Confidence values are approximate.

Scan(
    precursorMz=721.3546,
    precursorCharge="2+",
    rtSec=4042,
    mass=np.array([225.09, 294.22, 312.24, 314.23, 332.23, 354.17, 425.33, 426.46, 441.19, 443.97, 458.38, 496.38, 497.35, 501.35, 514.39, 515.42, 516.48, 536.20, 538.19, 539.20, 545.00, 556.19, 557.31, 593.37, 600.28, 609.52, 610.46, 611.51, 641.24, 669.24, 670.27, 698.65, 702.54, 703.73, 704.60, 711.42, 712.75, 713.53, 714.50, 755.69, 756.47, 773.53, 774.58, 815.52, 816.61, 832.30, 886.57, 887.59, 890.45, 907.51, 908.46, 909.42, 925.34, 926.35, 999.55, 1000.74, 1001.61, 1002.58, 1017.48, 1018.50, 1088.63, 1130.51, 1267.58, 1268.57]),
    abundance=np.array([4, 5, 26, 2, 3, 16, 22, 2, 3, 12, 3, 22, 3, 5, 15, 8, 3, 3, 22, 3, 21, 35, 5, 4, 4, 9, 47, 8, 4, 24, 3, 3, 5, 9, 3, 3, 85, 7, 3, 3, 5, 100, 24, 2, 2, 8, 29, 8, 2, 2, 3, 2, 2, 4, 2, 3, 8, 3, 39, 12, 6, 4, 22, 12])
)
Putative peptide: [Gln->pyro-Glu]-QLESDIYNAIHR, probability 99%
Modifications: cyclisation to pyroglutamate on the N-terminus
Formula: C63H96N18O21
Theoretical neutral mass: 1440.6997 Da
Error: -3.5 ppm
Intensity explained: 86%
Residues the ladder does not order: Q1-L2
Ions assigned: 773.53 [y6], 712.75 [prec-H2O 2+], 610.46 [y5], 1017.48 [b9], 556.19 [b5], 886.57 [y7], 312.24 [y2], 669.24 [b6], 774.58 [y6 13C], 425.33 [y3], 538.19 [b5-H2O], 496.38 [y4], 1267.58 [b11], 545.00 [y9 2+], 354.17 [b3], 1268.57 [b11 13C], 443.97 [y7 2+], 1018.50 [b9 13C], 609.52 [y10 2+], 887.59 [y7 13C], 832.30 [b7], 1001.61 [y8], 611.51 [y5 13C], 1088.63 [y9], 501.35 [y8 2+], 756.47 [y6-NH3], 294.22 [y2-H2O], 557.31 [b5 13C], 225.09 [b2], 1130.51 [b10], 593.37 [y5-NH3], 670.27 [b6 13C], 497.35 [y4 13C], 1002.58 [y8 13C], 441.19 [b4], 815.52 [b7-NH3], 999.55 [b9-H2O], 426.46 [y3 13C]

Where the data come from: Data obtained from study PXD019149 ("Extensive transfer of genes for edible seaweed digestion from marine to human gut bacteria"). organism=Bacteroides thetaiotaomicron. Recorded for this sample: strain: 3731. Proteolysis: trypsin. Acquisition: CID on LTQ Orbitrap Classic. Fragment m/z values are accurate only to about 0.5.